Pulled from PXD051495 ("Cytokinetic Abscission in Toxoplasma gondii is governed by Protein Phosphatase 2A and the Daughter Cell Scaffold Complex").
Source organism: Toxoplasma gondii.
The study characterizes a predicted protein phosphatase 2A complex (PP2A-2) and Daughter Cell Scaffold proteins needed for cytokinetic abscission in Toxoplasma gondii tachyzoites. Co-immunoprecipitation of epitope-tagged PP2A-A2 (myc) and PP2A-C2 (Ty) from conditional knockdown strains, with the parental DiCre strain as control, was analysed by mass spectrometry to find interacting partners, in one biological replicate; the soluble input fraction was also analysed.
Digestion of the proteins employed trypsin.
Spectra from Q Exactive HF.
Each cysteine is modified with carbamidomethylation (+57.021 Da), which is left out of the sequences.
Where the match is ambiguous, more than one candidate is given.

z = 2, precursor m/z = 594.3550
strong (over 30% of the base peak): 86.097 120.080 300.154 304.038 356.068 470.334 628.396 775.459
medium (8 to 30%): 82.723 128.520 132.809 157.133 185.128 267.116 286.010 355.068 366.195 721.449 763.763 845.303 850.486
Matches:
1) LADLFSAPLLK - confident, 99%
Mods: none
Calculated monoisotopic mass: 1186.6962 Da
Mass error: -0.6 ppm
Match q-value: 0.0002
Taxon: Toxoplasma gondii
Peak annotations: 470.334 y4, 628.396 y6, 775.459 y7, 185.128 b2, 300.154 b3, 157.133 a2, 86.097 L/I immonium, 120.080 F immonium